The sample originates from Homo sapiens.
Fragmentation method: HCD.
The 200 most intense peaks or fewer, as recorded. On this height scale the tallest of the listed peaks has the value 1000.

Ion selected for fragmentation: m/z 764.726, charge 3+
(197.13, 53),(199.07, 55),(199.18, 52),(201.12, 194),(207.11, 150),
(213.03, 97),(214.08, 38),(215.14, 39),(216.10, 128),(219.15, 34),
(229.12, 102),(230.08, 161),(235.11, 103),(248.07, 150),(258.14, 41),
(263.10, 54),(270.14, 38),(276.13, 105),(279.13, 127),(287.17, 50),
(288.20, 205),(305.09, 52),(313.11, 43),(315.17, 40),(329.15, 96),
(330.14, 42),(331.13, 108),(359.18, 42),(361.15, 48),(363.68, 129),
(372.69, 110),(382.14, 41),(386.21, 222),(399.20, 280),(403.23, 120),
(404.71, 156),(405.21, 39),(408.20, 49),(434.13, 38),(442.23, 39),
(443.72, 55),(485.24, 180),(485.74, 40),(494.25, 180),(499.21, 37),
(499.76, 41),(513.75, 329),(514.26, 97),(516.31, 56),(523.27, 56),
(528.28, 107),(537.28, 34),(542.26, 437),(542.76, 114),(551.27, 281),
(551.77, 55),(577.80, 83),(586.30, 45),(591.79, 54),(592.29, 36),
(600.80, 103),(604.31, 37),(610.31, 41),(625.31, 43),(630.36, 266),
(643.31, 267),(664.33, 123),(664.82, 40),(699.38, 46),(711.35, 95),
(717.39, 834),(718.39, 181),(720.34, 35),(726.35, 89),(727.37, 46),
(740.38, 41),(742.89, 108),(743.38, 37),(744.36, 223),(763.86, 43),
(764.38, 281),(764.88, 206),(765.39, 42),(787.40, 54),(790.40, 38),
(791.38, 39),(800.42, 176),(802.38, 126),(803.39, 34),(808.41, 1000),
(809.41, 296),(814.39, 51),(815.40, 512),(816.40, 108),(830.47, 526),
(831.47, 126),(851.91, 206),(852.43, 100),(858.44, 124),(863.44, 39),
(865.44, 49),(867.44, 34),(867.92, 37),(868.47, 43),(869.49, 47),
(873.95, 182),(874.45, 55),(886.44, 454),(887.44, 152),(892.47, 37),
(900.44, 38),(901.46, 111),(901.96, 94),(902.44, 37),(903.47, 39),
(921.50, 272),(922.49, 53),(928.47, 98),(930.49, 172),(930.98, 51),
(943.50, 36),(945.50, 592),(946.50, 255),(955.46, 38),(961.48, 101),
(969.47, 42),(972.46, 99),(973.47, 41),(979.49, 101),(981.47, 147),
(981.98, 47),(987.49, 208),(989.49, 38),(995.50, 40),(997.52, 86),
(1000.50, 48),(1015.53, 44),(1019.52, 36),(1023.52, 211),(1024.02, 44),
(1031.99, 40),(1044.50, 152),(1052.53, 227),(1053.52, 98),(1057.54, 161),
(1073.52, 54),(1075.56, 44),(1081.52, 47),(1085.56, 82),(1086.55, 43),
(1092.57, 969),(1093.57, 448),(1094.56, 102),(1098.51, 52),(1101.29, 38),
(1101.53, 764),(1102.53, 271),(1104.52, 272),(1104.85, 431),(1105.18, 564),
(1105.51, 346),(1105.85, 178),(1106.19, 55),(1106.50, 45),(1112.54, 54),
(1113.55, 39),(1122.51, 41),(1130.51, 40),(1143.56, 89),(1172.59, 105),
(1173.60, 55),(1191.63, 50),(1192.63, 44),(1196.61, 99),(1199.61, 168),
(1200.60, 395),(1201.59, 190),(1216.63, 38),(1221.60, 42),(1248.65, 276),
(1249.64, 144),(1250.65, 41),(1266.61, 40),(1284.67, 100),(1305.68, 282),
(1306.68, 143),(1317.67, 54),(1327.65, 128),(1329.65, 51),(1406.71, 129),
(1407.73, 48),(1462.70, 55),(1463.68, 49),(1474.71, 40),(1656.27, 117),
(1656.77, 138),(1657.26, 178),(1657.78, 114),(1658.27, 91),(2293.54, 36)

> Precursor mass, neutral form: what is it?
Multiplying (m/z − 1.00728) by 3 gives a neutral mass of 2291.156 Da.

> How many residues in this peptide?
23 residues in total.

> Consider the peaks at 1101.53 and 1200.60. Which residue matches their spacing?
The spacing comes out at 99.07. That corresponds to valine (V), residue mass 99.07.

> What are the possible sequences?
RGTGGVDTAATGGVFDISNLDRL
Confidence: confident

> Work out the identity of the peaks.
- 288.20: y2
- 403.23: y3
- 516.31: y4
- 630.36: y5
- 717.39: y6
- 830.47: y7
- 945.50: y8
- 1092.57: y9
- 1191.63: y10
- 1248.65: y11
- 1305.68: y12
- 989.49: y20++
- 528.28: b6
- 643.31: b7
- 744.36: b8
- 372.69: b8++
- 815.40: b9
- 408.20: b9++
- 886.44: b10
- 443.72: b10++
- 987.49: b11
- 494.25: b11++
- 1044.50: b12
- 1101.53: b13
- 551.27: b13++
- 1200.60: b14
- 600.80: b14++
- 1462.70: b16
- 699.38: y6-H2O
- 928.47: y8-NH3
- 625.31: b7-H2O
- 726.35: b8-H2O
- 363.68: b8-H2O++
- 399.20: b9-H2O++
- 969.47: b11-H2O
- 485.24: b11-H2O++
- 513.75: b12-H2O++
- 542.26: b13-H2O++
- 591.79: b14-H2O++
- 1329.65: b15-H2O
- 787.40: a9
- 858.44: a10
- 201.12: int(IS)
- 216.10: int(GTG)
- 229.12: int(DI)
- 235.11: int(FD-CO)
- 263.10: int(FD)
- 315.17: int(ISN)
- 329.15: int(GGVD)
- 485.74: b11-H2O++ 13C
- 514.26: b12-H2O++ 13C
- 542.76: b13-H2O++ 13C
- 551.77: b13++ 13C
- 592.29: b14-H2O++ 13C
- 718.39: y6 13C
- 816.40: b9 13C
- 831.47: y7 13C
- 887.44: b10 13C
- 946.50: y8 13C
- 1093.57: y9 13C
- 1102.53: b13 13C
- 1192.63: y10 13C
- 1201.59: b14 13C
- 1249.64: y11 13C
- 1250.65: y11 13C2
- 1306.68: y12 13C

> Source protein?
Creatine kinase U-type, mitochondrial (CKMT1A, P12532), residues 353 to 375.

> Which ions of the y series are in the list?
y2, y3, y4, y5, y6, y7, y8, y9, y10, y11, y12 and y20.